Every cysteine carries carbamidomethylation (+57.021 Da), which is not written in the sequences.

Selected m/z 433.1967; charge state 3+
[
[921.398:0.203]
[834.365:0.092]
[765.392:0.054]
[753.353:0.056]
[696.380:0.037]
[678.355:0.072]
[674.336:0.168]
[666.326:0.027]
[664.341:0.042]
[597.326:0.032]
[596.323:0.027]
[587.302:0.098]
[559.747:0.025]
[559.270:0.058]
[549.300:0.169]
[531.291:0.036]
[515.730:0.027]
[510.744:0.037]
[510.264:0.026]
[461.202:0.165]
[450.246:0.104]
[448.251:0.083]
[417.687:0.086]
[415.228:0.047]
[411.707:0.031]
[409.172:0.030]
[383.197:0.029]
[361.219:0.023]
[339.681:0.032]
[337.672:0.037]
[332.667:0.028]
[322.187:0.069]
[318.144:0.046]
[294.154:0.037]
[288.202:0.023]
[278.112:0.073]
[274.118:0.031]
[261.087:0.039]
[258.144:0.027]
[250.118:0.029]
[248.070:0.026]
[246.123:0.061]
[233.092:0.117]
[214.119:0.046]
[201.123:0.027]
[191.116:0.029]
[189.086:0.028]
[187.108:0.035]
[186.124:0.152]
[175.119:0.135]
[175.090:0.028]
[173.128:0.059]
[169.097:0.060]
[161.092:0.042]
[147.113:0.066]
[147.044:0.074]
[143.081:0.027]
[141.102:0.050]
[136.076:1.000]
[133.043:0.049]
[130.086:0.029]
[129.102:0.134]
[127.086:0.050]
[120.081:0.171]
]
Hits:
1. YNVSCSHQFR | 99%
PTMs: only the fixed ones; Molecular formula: C55H80N18O17S; Calculated monoisotopic mass: 1296.5670 Da; Mass error: +1.0 ppm; Bond coverage: 8 of 9; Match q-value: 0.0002; Precursor neutral mass: 1296.568 Da; Order taken from the database: Y1-N2
Fragment assignments:
ion	m/z
y1	175.119
y2	322.187
y3	450.246
y4	587.302
y4^2	294.154
y5	674.336
y5^2	337.672
y6	834.365
y6^2	417.687
y7	921.398
y7^2	461.202
b2	278.112
y6-NH3^2	409.172
b2-NH3	261.087
a2	250.118
VS-H2O internal	169.097
NV-CO internal	186.124
VS internal	187.108
NV internal	214.119
SC internal	248.070
imm(F)	120.081
imm(C(cam))	133.043
imm(Y)	136.076

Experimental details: Taxon: Homo sapiens. Digested with trypsin. Fragmentation by HCD; spectra measured on Orbitrap Exploris 480.